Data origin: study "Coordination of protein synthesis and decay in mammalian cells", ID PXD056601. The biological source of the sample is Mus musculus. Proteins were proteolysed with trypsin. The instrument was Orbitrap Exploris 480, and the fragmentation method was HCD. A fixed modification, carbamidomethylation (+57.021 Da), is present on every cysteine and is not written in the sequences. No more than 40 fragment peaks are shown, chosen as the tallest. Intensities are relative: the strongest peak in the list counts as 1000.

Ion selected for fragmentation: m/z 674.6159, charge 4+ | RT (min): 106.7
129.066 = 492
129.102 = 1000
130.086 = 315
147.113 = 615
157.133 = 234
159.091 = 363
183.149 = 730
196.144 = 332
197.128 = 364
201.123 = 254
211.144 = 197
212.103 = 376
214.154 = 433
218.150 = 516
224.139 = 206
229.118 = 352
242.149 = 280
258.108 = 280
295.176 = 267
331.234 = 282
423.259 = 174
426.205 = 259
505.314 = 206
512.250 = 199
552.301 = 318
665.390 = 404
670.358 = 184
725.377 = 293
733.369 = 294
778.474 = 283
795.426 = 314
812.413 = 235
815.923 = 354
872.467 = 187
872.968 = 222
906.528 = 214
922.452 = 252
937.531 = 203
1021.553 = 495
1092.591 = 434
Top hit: QLAPIWDKLGETYKDHENIIIAK
Posterior probability: 0.90
Calculated monoisotopic mass: 2694.4381 Da | Error: -1.3 ppm | Intensity explained: 44% | Protein: Protein disulfide-isomerase (P4hb, P09103) | Protein positions: 404-426 | Taxon: Mus musculus | Residues whose order the peaks leave open: Q1-L2, A3-K8, G10-I20
Peak assignments:
mz,ion
129.102,y1-H2O
130.086,y1-NH3
147.113,y1
159.091,Imm-W
201.123,y2-NH3
214.154,a2
218.150,y2
224.139,b2-H2O
242.149,b2
295.176,b3-H2O
331.234,y3
505.314,b5-H2O
512.250,int PIWD
670.358,precursor-NH3^4
815.923,y14^2
872.467,y15^2
872.968,y15^2 13C
Likely co-fragmented peptide: GAEADQIIEYLK, 2+, precursor 675.35. Ions: b2 129.066, b3 258.108, y3 423.259, y4 552.301, y5 665.390, y6 778.474, y7 906.528, y8 1021.553, y9 1092.591